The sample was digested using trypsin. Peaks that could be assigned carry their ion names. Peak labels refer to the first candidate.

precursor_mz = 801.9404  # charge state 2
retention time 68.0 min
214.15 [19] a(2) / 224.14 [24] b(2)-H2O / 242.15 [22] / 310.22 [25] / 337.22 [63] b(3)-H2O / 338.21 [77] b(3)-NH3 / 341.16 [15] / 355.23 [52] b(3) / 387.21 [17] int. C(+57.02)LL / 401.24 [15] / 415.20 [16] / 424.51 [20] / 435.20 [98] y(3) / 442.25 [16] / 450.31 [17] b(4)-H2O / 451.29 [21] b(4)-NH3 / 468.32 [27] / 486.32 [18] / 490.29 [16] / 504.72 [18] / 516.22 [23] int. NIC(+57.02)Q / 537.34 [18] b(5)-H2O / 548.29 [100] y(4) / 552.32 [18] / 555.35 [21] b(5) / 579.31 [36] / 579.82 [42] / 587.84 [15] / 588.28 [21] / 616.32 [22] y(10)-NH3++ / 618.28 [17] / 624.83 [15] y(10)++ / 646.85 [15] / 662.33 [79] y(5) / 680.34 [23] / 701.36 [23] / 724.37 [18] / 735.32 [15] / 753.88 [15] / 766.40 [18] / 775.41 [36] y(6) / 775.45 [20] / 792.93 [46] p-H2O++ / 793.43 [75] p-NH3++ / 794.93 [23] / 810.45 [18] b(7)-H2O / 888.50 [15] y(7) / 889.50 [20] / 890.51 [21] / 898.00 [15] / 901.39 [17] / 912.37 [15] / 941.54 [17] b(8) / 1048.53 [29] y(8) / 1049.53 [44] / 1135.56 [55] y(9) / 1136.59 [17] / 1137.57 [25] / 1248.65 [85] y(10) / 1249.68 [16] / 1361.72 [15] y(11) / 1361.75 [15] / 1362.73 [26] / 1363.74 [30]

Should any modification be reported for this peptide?
Yes. Modification(s): carbamidomethylation on C6 and carbamidomethylation on C11.

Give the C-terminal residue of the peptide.
It is lysine (K).

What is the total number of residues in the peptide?
Residues: 13.

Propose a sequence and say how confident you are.
QLILSC(+57.02)LLNIC(+57.02)QK
Confidence: very strong